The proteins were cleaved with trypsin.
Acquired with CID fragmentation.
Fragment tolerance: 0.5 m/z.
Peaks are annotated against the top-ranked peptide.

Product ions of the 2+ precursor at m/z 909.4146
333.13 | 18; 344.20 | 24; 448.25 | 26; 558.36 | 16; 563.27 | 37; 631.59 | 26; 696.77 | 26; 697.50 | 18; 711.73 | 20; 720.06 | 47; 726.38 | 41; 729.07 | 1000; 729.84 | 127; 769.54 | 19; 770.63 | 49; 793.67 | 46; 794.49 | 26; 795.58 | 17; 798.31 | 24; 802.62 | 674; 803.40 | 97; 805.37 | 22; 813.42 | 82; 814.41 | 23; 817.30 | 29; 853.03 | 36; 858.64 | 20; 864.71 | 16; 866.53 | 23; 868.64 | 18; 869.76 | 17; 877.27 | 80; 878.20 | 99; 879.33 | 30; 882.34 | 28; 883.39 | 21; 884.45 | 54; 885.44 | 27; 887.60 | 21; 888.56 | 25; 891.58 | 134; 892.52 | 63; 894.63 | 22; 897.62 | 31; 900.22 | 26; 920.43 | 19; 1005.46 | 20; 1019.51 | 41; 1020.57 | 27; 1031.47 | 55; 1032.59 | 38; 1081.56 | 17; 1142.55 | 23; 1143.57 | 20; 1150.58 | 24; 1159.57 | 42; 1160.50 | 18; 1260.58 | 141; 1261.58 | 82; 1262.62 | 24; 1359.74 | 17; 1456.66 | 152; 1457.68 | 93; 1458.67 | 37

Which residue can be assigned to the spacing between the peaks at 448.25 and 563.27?
The residue mass of aspartate (D) is 115.03, which matches the gap of 115.02.

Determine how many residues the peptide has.
16 residues.

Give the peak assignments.
y4 (448.25); y5 (563.27); y6 (726.38); y7 (813.42); y8 (884.45); y9 (1031.47); y10 (1159.57); y11 (1260.58); y13 (1456.66); y13++ (729.07); y14++ (802.62); y15++ (853.03); b5 (558.36); b9 (1005.46); y8-H2O (866.53); y10-NH3 (1142.55); b3-H2O (344.20); b7-H2O (769.54); b7-NH3 (770.63); a6 (631.59); y7 iso1 (814.41); y8 iso1 (885.44); y9 iso1 (1032.59); y10-NH3 iso1 (1143.57); y10 iso1 (1160.50); y11 iso1 (1261.58); y13 iso1 (1457.68)

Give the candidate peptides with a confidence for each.
ITFPVTQM(ox)ASYDDEGK [confident]

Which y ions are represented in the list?
y4, y5, y6, y7, y8, y9, y10, y11, y13, y14 and y15.

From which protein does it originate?
Beta-glucosidase (SAMN02745229_03233, A0A1M6BW99, Butyrivibrio fibrisolvens), residues 421 to 436.